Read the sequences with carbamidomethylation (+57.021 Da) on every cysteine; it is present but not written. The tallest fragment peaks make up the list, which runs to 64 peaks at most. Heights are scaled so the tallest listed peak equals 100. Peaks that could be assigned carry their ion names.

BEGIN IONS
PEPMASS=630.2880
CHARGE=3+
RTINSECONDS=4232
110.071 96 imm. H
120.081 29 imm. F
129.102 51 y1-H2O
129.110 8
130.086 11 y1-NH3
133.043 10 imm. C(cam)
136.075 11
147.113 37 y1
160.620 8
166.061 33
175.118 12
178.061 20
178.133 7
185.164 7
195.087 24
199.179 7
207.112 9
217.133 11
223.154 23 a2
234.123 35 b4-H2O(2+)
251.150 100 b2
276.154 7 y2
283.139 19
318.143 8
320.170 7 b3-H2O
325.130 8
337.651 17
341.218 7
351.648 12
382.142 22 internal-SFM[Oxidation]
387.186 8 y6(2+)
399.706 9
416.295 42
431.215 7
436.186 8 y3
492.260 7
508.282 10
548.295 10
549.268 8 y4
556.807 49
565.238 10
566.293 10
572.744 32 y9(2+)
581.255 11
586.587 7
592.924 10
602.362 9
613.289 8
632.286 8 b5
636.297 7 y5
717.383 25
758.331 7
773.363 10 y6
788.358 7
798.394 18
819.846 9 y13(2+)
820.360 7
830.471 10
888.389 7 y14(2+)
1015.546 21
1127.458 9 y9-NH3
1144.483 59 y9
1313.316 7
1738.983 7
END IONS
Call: LHSFM[Oxidation]LPCNHSLCEK (prob. 0.99)
PTMs: oxidation on M5
Formula: C80H125N23O24S3
Calculated monoisotopic mass: 1887.8430 Da
Intensity explained: 53%
Cleavages seen: 10 of 14
Source protein: Tripartite motif-containing protein 42 (TRIM42, Q8IWZ5)
Residues: 154-168
Stretches of unproven order: S3-M5, P7-N9

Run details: organism=Homo sapiens. Digestion of the proteins employed trypsin. MS2 fragmentation method: HCD.